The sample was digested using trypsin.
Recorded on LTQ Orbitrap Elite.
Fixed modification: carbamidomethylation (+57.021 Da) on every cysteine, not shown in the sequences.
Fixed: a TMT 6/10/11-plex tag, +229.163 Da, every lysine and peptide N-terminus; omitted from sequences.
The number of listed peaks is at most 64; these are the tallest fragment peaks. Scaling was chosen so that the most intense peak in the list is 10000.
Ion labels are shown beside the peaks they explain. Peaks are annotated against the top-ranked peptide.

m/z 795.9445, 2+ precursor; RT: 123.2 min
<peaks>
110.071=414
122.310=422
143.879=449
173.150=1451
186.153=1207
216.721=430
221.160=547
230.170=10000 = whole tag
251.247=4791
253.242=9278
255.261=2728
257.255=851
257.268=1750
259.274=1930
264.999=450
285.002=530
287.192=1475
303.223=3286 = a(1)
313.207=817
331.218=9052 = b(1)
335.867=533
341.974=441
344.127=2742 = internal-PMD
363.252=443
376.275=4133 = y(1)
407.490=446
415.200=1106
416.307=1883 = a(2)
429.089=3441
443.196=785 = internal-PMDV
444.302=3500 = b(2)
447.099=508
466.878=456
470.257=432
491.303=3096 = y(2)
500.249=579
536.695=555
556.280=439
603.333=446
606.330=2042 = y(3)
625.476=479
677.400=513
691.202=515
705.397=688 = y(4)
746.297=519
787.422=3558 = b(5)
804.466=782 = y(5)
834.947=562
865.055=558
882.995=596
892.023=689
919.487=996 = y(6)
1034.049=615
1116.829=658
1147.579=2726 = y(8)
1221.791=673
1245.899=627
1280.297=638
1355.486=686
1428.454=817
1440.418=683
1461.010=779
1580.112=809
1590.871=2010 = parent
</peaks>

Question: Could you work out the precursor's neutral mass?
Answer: The calculation (m/z − 1.00728) × 2 returns 1589.874 Da.

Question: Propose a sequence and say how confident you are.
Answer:
* TLPMDVVDDK (99%)

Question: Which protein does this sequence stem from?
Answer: Vitellogenin domain-containing protein (A0A3Q2C9I7), residues 295 to 304.

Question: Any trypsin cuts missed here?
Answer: Zero.